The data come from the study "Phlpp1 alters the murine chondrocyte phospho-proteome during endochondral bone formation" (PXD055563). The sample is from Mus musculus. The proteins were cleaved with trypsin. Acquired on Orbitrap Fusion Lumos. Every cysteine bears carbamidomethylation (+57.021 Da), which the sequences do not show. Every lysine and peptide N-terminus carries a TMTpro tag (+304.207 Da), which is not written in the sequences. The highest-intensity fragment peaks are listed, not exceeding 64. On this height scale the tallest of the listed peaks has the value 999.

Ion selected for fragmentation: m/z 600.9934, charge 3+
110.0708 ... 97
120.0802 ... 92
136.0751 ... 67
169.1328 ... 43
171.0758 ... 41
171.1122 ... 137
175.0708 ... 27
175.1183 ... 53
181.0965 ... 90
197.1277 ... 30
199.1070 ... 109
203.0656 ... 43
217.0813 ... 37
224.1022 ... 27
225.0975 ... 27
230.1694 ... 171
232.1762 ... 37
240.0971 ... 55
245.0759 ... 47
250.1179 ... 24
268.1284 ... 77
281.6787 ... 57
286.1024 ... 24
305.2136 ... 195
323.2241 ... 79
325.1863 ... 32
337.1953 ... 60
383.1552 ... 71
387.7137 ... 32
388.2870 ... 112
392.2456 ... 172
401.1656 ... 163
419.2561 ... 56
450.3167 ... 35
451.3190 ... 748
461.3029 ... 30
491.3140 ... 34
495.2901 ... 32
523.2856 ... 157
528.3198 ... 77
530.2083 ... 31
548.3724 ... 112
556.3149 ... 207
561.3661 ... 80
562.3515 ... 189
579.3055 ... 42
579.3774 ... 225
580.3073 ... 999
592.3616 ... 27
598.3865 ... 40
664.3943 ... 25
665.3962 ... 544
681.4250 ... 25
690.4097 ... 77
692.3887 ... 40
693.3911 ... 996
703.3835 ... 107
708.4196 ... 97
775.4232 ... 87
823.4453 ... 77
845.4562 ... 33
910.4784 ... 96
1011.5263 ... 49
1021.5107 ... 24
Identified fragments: y1 = 451.3190, y2 = 579.3774, y3 = 708.4196, y4 = 823.4453, y5 = 910.4784, y6 = 1011.5263, b1 = 392.2456, b2 = 523.2856, b3 = 580.3073, b4 = 693.3911, y2-H2O = 561.3661, y2-NH3 = 562.3515, y2-NH3^2 = 281.6787, y3-H2O = 690.4097, a2 = 495.2901, a4 = 665.3962, internal GL = 171.1122, internal SD-CO = 175.0708, internal PT-H2O = 181.0965, internal PT = 199.1070, internal SD = 203.0656, internal DE-CO = 217.0813, internal DE = 245.0759, internal PTSD = 401.1656, internal PTSDE = 530.2083, cleaved tag = 305.2136
Peptide: SMGLPTSDEQK (99%)
PTMs: only the fixed ones
Error: -0.0 ppm
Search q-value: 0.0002
Source protein: Nuclear migration protein nudC (Nudc, O35685)
Location: 299-309
Species: Mus musculus
Order taken from the database: none